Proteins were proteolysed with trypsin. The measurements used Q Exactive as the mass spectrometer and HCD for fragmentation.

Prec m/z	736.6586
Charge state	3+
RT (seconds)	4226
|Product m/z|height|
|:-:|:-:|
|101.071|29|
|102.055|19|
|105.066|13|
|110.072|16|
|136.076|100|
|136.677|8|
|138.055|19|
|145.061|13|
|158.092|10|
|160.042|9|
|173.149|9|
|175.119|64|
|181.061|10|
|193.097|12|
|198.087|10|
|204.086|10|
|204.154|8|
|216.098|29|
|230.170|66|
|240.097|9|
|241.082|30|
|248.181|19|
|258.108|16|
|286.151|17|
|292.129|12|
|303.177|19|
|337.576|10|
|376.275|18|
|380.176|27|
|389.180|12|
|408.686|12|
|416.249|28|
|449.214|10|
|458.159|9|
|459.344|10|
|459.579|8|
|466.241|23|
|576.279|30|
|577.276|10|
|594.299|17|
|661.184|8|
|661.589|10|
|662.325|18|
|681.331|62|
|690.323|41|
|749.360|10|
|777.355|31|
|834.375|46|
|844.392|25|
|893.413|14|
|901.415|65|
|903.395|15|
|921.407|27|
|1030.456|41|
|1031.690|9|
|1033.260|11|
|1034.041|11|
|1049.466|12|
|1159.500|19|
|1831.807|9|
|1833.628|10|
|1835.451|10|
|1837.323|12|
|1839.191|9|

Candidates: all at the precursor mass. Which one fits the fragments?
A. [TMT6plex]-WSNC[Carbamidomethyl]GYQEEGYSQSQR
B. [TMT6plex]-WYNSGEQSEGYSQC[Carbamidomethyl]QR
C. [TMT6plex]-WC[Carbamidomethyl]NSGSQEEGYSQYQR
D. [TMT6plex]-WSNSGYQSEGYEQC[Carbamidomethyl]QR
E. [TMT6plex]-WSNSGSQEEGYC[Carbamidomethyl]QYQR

Option C: [TMT6plex]-WC[Carbamidomethyl]NSGSQEEGYSQYQR.

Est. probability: 0.99
Labelled peaks: 101.071 (Q immonium); 102.055 (E immonium); 136.076 (Y immonium); 145.061 (internal-SG); 158.092 (y1-NH3); 175.119 (y1); 198.087 (internal-SQ-H2O); 216.098 (internal-SQ); 230.170 (whole tag); 240.097 (internal-QE-H2O); 258.108 (internal-QE); 286.151 (y2-NH3); 292.129 (internal-QY); 303.177 (y2); 416.249 (b1); 449.214 (y3-NH3); 466.241 (y3); 576.279 (b2); 577.276 (y4-NH3); 594.299 (y4); 662.325 (a3); 681.331 (y5); 690.323 (b3); 749.360 (a4); 777.355 (b4); 834.375 (b5); 844.392 (y6); 893.413 (a6); 901.415 (y7); 903.395 (b6-H2O); 921.407 (b6); 1030.456 (y8); 1049.466 (b7); 1159.500 (y9)